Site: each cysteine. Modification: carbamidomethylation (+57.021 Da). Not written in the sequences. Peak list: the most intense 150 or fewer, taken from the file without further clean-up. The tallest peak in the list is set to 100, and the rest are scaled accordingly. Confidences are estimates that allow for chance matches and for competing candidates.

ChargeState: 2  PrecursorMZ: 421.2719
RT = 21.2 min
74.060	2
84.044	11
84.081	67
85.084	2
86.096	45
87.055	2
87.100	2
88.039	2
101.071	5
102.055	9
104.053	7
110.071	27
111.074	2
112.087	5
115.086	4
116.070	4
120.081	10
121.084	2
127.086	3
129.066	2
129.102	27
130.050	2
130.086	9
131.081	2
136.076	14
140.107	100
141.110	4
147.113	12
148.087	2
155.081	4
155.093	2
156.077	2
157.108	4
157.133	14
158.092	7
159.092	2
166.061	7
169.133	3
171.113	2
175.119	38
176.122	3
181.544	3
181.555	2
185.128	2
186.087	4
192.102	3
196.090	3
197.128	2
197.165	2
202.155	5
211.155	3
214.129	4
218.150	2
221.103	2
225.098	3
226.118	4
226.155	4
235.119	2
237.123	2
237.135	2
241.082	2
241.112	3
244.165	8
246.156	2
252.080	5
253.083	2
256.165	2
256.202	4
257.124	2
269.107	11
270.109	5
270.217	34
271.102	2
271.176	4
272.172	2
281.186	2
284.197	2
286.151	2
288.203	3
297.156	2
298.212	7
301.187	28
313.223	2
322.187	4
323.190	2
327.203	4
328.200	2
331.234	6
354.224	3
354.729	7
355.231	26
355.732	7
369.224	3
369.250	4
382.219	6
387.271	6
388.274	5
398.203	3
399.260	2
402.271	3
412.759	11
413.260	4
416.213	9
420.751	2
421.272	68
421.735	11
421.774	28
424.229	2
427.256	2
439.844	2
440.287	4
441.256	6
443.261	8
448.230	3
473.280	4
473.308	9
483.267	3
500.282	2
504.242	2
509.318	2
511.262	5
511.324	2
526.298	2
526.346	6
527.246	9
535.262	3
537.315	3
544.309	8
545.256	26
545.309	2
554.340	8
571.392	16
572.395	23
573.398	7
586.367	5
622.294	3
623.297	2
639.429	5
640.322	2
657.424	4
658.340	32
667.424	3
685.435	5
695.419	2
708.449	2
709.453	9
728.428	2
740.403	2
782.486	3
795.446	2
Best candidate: RVANLLR
Match probability: 0.95
Alternatives: nothing close
Elemental formula: C36H68N14O9
Matched intensity: 23%
Protein's organism: Homo sapiens
Measured neutral mass: 840.529 Da
Annotation:
immonium L/I	86.096
immonium N	87.055
immonium L/I isotope	87.100
immonium R-NH3	112.087
y1-H2O	157.108
y1-NH3	158.092
y1	175.119
y1 isotope	176.122
y2-NH3	271.176
y2	288.203
precursor-NH3^2	412.759
a4	413.260
precursor^2	421.272
precursor^2 isotope	421.774
b4-NH3	424.229
b4	441.256
a5	526.346
b5-NH3	537.315
b5	554.340
y5	586.367
a6	639.429
b6	667.424
y6	685.435
Probably co-isolated: RGPAEESSSWR, 3+, precursor 421.20. Ions: b2 214.129, b4 382.219, y3 448.230, b5 511.262, y4 535.262, y5 622.294

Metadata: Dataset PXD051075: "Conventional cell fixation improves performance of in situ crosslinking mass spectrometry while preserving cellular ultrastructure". The study's record names Escherichia coli and Homo sapiens. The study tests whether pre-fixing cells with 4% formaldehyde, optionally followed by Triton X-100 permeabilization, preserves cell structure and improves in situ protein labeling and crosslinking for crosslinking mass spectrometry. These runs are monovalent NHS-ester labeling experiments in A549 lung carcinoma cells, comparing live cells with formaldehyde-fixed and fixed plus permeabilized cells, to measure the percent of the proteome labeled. Sample conditions: strain: A549; material: cells; treatment: no fixation; dose: 1 mM labeling reagent; time: 30 min labeling; medium: Ham's F-12K with 10% FBS. Digestion was done with trypsin. Instrument used: Orbitrap Eclipse. Fragmentation used: HCD.